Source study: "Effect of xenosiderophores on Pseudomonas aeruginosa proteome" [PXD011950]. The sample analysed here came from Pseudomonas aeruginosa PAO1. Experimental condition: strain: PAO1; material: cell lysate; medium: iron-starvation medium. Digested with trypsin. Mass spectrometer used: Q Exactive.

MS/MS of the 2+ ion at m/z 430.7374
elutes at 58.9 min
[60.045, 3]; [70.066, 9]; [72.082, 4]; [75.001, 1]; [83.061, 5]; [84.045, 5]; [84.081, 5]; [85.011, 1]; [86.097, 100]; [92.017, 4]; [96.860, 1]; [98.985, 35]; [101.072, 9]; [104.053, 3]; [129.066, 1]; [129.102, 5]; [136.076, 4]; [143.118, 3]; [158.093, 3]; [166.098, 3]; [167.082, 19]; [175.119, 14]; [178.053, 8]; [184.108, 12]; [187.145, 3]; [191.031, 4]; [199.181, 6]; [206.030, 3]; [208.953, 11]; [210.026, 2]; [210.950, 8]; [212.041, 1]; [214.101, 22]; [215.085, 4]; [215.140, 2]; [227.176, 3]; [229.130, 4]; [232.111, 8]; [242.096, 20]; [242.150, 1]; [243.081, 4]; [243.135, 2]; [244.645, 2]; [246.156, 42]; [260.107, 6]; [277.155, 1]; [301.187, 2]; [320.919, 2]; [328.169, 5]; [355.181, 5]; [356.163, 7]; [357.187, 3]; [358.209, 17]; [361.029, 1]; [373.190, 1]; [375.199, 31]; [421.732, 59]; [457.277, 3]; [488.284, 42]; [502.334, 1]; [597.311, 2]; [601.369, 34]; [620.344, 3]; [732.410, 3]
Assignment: QMILEAR [0.99]
Modified residues: none
Chemical formula: C36H65N11O11S
Theoretical neutral mass: 859.4586 Da
Precursor error: +1.9 ppm
Intensity explained: 66%
Bonds covered: 6 of 6
Organism: Pseudomonas aeruginosa
Neutral mass: 859.460 Da
Peak annotations:
[60.045, 3] "n/a"; [70.066, 9] "n/a"; [72.082, 4] "n/a"; [75.001, 1] "n/a"; [83.061, 5] "n/a"; [84.045, 5] "immonium E-H2O"; [84.081, 5] "n/a"; [85.011, 1] "n/a"; [86.097, 100] "immonium L/I"; [92.017, 4] "n/a"; [96.860, 1] "n/a"; [98.985, 35] "n/a"; [101.072, 9] "a1+"; [104.053, 3] "immonium M"; [129.066, 1] "n/a"; [129.102, 5] "n/a"; [136.076, 4] "n/a"; [143.118, 3] "n/a"; [158.093, 3] "y1-NH3+"; [166.098, 3] "n/a"; [167.082, 19] "n/a"; [175.119, 14] "y1+"; [178.053, 8] "n/a"; [184.108, 12] "n/a"; [187.145, 3] "n/a"; [191.031, 4] "n/a"; [199.181, 6] "internal IL-CO"; [206.030, 3] "n/a"; [208.953, 11] "n/a"; [210.026, 2] "n/a"; [210.950, 8] "n/a"; [212.041, 1] "n/a"; [214.101, 22] "n/a"; [215.085, 4] "n/a"; [215.140, 2] "internal LE-CO"; [227.176, 3] "internal IL"; [229.130, 4] "y2-NH3+"; [232.111, 8] "a2+"; [242.096, 20] "b2-H2O+"; [242.150, 1] "n/a"; [243.081, 4] "b2-NH3+"; [243.135, 2] "internal LE"; [244.645, 2] "y4++"; [246.156, 42] "y2+"; [260.107, 6] "b2+"; [277.155, 1] "n/a"; [301.187, 2] "y5++"; [320.919, 2] "n/a"; [328.169, 5] "n/a"; [355.181, 5] "b3-H2O+"; [356.163, 7] "b3-NH3+"; [357.187, 3] "y3-H2O+"; [358.209, 17] "n/a"; [361.029, 1] "n/a"; [373.190, 1] "b3+"; [375.199, 31] "y3+"; [421.732, 59] "prec-H2O++"; [457.277, 3] "n/a"; [488.284, 42] "y4+"; [502.334, 1] "n/a"; [597.311, 2] "b5-H2O+"; [601.369, 34] "y5+"; [620.344, 3] "n/a"; [732.410, 3] "y6+"